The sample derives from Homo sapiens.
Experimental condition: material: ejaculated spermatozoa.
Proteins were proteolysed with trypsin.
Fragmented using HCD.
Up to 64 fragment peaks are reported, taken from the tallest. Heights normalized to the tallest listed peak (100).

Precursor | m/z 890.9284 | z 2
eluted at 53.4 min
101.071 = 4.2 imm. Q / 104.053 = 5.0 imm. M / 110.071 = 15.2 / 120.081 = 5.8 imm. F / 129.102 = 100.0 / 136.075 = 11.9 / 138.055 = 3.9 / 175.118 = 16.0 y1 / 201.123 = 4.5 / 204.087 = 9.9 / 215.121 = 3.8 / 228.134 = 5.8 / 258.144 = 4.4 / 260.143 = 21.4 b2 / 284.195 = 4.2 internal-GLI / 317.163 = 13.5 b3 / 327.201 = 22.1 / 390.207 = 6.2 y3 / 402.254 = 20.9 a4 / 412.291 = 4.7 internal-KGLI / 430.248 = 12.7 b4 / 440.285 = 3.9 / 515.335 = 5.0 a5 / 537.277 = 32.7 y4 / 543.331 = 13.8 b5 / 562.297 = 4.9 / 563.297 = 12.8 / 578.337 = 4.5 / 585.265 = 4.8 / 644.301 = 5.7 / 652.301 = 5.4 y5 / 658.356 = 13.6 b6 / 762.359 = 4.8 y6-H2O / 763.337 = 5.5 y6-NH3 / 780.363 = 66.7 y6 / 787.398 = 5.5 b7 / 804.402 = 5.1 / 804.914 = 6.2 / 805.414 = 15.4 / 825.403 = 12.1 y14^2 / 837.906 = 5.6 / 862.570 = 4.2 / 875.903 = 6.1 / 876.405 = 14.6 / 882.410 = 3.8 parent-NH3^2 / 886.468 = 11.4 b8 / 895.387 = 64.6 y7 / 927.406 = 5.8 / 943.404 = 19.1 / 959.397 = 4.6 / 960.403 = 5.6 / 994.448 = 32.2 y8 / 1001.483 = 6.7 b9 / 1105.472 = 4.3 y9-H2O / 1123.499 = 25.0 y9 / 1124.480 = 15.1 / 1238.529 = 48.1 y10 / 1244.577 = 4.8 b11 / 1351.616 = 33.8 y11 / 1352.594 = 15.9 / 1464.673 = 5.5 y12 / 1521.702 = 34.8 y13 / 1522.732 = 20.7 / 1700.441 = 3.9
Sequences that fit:
- MKGLIDEVN[Deamidated]QDFTNR (prob. 99%)
PTMs: deamidation on N9
Formula: C75H121N21O27S
Matched intensity: 60%
Cleavages seen: 13 of 14
Source protein: Fibrinogen alpha chain (FGA, P02671)
Location: 70-84
Protein's organism: Homo sapiens
Residues the ladder does not order: T13-N14